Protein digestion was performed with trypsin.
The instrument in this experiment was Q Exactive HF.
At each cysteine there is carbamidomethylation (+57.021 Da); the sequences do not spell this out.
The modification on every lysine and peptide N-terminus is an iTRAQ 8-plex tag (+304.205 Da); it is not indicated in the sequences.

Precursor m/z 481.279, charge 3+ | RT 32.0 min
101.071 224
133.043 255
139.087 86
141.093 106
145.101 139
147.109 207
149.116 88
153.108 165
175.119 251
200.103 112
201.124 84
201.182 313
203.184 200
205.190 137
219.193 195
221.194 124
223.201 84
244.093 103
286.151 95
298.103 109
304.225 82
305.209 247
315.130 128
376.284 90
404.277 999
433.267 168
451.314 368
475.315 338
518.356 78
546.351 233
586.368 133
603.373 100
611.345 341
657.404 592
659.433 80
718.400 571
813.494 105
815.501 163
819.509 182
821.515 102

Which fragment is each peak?
mz,ion
404.277,b_1
718.400,b_4
451.314,y_1
611.345,y_2
475.315,b_2
133.043,C(cam) immonium
305.209,cleaved tag
101.071,Q immonium
315.130,internal AQD
603.373,b_3
376.284,a_1

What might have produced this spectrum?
{"VAQDLCK": "99%"}

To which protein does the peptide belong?
Electron transfer flavoprotein subunit alpha (ETFA, A0A452ES13), residues 63 to 69 (shared; other genes: 4).

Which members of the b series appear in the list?
b1, b2, b3 and b4.